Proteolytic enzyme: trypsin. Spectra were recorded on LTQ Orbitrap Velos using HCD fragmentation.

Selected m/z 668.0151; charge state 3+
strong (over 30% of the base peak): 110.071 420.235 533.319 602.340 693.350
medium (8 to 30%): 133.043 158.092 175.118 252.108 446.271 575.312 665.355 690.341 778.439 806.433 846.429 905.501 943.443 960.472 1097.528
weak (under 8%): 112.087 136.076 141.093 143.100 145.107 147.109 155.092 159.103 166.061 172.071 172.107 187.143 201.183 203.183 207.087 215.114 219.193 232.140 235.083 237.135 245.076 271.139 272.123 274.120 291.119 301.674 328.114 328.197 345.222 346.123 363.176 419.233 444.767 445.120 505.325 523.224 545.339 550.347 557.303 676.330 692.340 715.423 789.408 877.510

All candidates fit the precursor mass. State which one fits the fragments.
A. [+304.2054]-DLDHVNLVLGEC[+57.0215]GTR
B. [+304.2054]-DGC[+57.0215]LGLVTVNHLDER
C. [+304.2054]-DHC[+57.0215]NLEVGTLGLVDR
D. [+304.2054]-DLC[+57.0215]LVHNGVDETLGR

Answer: D, [+304.2054]-DLC[+57.0215]LVHNGVDETLGR. The number of matched b and y ions is 3 for A, 2 for B, 3 for C and 15 for D.

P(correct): 99%
Peak annotations: 110.071 imm. H; 112.087 imm. R-NH3; 133.043 imm. C(cam); 158.092 y1-NH3; 172.071 internal NG; 175.118 y1; 215.114 y2-NH3; 232.140 y2; 237.135 internal VH; 245.076 internal DE; 252.108 internal HN; 271.139 internal NGV; 272.123 internal GVD; 274.120 internal LC[+57.0215]; 328.114 internal DET-H2O; 328.197 y3-NH3; 345.222 y3; 346.123 internal DET; 420.235 b1; 446.271 y4; 505.325 a2; 533.319 b2; 557.303 y5-H2O; 575.312 y5; 665.355 a3; 690.341 y6; 693.350 b3; 778.439 a4; 789.408 y7; 806.433 b4; 846.429 y8; 877.510 a5; 905.501 b5; 943.443 y9-NH3; 960.472 y9; 1097.528 y10